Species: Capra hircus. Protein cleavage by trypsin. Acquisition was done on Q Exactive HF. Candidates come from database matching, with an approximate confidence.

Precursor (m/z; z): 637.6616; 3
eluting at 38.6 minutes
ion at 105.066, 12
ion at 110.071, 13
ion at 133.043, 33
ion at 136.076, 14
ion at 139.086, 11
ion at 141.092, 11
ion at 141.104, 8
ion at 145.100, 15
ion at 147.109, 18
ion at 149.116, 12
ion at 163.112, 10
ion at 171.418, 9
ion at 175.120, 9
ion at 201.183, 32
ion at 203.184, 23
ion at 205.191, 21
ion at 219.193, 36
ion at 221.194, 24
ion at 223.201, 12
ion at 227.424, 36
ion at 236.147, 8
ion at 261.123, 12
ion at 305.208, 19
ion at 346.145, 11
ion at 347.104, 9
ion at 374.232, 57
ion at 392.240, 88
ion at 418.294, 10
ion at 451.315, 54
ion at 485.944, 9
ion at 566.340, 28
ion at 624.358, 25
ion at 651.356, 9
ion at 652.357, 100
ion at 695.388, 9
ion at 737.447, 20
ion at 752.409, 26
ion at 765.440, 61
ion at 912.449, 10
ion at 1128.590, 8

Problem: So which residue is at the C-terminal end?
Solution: That is lysine (K).

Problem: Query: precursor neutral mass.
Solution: From (m/z − 1.00728) × 3 we get 1909.963 Da.

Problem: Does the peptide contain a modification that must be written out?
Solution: Yes. To report: an iTRAQ 8-plex tag on the N-terminus, carbamidomethylation on C7 and an iTRAQ 8-plex tag on K11.

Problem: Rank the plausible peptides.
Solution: (itraq8)-SPYLFSC(cam)GEDK(itraq8) (almost certain)

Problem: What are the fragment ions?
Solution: y1 (451.315), y2 (566.340), y3 (695.388), y4 (752.409), y5 (912.449), b1 (392.240), b3 (652.357), b4 (765.440), a3 (624.358), a4 (737.447), PY internal (261.123), Imm-C(cam) (133.043), Imm-Y (136.076)

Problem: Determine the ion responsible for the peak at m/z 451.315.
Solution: The peak at m/z 451.315 is y1: the last residue (K), charge 1+.